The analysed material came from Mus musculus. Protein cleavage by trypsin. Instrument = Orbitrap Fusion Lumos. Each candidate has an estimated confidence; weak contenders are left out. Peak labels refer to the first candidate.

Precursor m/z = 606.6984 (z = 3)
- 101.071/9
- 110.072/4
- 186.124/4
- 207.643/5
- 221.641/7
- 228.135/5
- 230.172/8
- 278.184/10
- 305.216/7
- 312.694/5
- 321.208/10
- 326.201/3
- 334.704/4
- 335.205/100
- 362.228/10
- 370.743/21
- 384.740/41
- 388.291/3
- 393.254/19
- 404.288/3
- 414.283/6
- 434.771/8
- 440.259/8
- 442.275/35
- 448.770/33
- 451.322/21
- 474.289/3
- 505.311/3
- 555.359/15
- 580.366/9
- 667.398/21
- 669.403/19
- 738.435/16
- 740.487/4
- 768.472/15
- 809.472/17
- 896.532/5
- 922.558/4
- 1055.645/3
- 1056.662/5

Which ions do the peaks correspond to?
101.071 -> Imm-Q; 110.072 -> Imm-H; 221.641 -> b1^2; 228.135 -> internal-LN; 278.184 -> b2^2; 305.216 -> whole tag; 326.201 -> b3-18^2; 335.205 -> b3^2; 384.740 -> b4^2; 414.283 -> a1; 440.259 -> b5-17^2; 442.275 -> b1; 448.770 -> b5^2; 451.322 -> y1; 505.311 -> b6^2; 555.359 -> b2; 580.366 -> y2; 667.398 -> y3; 669.403 -> b3; 738.435 -> y4; 768.472 -> b4; 809.472 -> y5; 896.532 -> b5; 922.558 -> y6

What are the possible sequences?
[TMTpro]-HLNVQIAASEK[TMTpro]
Estimated confidence: almost certain

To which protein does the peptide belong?
Voltage-dependent L-type calcium channel subunit beta-1 (Cacnb1, Q8R3Z5), residues 366 to 376.

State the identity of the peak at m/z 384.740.
It is b4^2 at m/z 384.740: the first 4 residues (HLNV), charge 2+.